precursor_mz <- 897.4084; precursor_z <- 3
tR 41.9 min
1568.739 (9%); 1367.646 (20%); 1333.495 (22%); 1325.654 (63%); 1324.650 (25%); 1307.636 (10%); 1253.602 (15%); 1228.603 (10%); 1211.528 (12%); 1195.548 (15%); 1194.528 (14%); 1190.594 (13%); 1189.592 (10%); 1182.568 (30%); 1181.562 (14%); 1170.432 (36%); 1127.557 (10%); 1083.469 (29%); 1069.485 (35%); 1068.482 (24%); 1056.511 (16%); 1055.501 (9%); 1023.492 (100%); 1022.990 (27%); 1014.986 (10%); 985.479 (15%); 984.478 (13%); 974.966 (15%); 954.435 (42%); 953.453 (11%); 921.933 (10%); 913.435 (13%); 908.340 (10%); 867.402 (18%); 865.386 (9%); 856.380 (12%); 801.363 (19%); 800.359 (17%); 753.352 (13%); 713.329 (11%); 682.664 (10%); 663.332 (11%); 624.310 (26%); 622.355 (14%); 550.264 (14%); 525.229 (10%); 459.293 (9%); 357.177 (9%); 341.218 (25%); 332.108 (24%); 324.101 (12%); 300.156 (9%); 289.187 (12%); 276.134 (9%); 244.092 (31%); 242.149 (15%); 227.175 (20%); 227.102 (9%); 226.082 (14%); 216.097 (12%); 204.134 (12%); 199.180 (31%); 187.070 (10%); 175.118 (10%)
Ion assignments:
204.13,y2 +GK
1189.59,y11
1022.99,y20²⁺
332.11,b3 +TDD
1190.59,y11 13C
Sequence: TDDAGGEPPEFGAAADGDADRNMILGK (60%); alternatively something unlisted (40%)
Precursor neutral mass: 2689.203 Da
Likely interfering peptide: IINEPTAAALSYGMTNK, 2+, precursor 897.46. Ions: b2 227.18, b3 341.22, y5 550.26, y6 713.33, y7 800.36, y9 984.48, y13 1324.65

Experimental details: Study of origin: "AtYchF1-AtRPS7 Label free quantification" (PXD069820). This one is from Arabidopsis thaliana. Sample details: material: whole seedlings; time: 11 days old. Digestion was done with trypsin. Instrument = Orbitrap Fusion Lumos; fragmentation = HCD.